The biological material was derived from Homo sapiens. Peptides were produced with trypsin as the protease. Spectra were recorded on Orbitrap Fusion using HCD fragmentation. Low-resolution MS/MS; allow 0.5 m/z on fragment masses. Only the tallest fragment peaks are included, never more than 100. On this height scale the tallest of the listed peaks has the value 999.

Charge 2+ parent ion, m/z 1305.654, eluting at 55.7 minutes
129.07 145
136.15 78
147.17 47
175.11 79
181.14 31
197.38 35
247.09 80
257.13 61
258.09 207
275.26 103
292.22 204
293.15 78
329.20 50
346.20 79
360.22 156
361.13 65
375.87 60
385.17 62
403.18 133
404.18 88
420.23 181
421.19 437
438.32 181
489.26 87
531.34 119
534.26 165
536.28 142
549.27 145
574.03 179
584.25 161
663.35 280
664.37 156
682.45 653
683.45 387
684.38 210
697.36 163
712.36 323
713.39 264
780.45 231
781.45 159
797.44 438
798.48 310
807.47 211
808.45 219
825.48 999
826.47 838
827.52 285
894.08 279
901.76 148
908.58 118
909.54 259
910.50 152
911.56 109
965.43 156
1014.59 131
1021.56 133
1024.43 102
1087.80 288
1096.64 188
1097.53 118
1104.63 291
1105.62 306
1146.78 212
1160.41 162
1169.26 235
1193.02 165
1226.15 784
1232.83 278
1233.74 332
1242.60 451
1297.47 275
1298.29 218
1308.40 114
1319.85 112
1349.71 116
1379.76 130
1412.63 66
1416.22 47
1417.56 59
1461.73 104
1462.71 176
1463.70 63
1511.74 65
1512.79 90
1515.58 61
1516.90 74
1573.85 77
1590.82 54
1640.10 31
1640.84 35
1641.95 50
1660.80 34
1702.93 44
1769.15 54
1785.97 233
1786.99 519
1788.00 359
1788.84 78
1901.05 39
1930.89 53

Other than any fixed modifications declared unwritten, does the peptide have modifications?
No, there is none to report.

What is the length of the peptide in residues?
22 residues in total.

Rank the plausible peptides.
KYQEYIPVQTGAHADLNPFYQK
Confidence: confident
Other candidates: none

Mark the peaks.
129.07 -> y1-H2O, 136.15 -> Imm-Y, 147.17 -> y1, 257.13 -> y2-H2O, 275.26 -> y2, 292.22 -> b2, 403.18 -> b3-NH3, 420.23 -> b3, 438.32 -> y3, 531.34 -> b4-H2O, 549.27 -> b4, 682.45 -> y5, 712.36 -> b5, 797.44 -> a6, 807.47 -> b6-H2O, 808.45 -> b6-NH3, 825.48 -> b6, 909.54 -> y7, 910.50 -> y7 isotope, 1021.56 -> b8, 1024.43 -> y8, 1233.74 -> b10-NH3, 1461.73 -> y13, 1785.97 -> y16, 1786.99 -> a16, 1901.05 -> a17

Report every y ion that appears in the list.
y1, y2, y3, y5, y7, y8, y13 and y16.

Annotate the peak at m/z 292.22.
m/z 292.22 is b2: the first 2 residues (KY), charge 1+.

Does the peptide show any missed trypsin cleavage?
The count is 1, after K1.

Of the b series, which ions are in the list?
b2, b3, b4, b5, b6 and b8.